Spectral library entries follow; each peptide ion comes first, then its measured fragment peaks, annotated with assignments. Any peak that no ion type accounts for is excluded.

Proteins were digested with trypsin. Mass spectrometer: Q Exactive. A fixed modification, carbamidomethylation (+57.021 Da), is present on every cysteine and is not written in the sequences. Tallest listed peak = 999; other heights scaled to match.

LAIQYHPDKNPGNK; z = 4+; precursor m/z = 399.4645
110.069	262	immonium H
129.103	243	y1-18
130.086	75	y1-17
136.076	94	immonium Y
147.113	105	y1
155.082	21	internal-PG
157.134	635	a2
185.129	123	b2
213.087	28	internal-PD
235.119	30	internal-HP
242.151	52	internal-IQ
244.130	30	y2-17
261.156	80	y2
269.126	30	internal-NPG
273.135	73	internal-YH-28
301.130	225	internal-YH
318.179	58	y3
341.183	28	internal-PDK
397.219	54	y4-18
415.230	486	y4
429.190	139	internal-QYH
455.225	124	internal-PDKN
512.249	32	y5-17
529.274	73	y5
609.304	31	internal-PDKNPG
640.311	69	y11-18^2
657.368	101	y6
772.393	66	y7
851.436	41	y8-18
852.422	112	y8-17
869.448	999	y8
1006.506	198	y9
1280.609	363	y11-17
1297.630	93	y11
Probability correct: 99%

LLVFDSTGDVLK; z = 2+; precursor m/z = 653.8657
120.081	361	immonium F
129.102	117	y1-18
130.086	64	y1-17
147.112	127	y1
185.164	76	internal-LV-28
189.086	23	internal-ST
199.180	999	a2
213.158	36	internal-LV
219.149	158	internal-VF-28
227.174	756	b2
242.185	13	y2-18
247.144	31	internal-VF
260.196	95	y2
263.101	38	internal-FD
272.123	43	internal-GDV
274.102	69	internal-TGD
326.243	19	b3
350.133	19	internal-FDS
359.264	94	y3
361.135	89	internal-DSTG
362.170	25	internal-VFD
373.173	27	internal-TGDV
474.290	25	y4
531.311	68	y5
632.360	56	y6
719.389	232	y7
834.416	249	y8
981.479	330	y9
1080.558	142	y10
1193.623	23	y11
Probability correct: 99%

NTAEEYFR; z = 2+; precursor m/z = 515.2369
102.055	123	immonium E
120.081	470	immonium F
136.076	412	immonium Y
145.097	221	internal-TA-28
155.082	137	internal-TA-18
158.093	102	y1-17
173.092	119	internal-TA
175.119	601	y1
188.103	460	a2
198.087	70	b2-18
199.071	79	b2-17
201.088	99	internal-AE
216.098	375	b2
259.093	95	internal-EE
293.115	55	internal-EY
305.161	289	y2-17
322.185	91	y2
330.130	112	internal-AEE
468.221	100	y3-17
485.252	499	y3
596.287	94	y4-18
614.298	583	y4
725.320	187	y5-18
743.334	999	y5
814.380	809	y6
Probability correct: 99%

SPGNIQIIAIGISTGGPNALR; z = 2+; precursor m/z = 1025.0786
157.097	102	a2
175.120	134	y1
185.093	71	b2
242.113	101	b3
269.123	276	internal-PGN
356.156	403	b4
382.209	113	internal-PGNI
441.244	112	a5
469.242	303	b5
510.269	164	internal-PGNIQ
580.279	99	b6-17
597.298	132	b6
710.397	84	b7
872.457	171	y9
1042.568	769	y11
1155.640	523	y12
1226.671	999	y13
1339.779	721	y14
1452.832	725	y15
1580.883	630	y16
Probability correct: 99%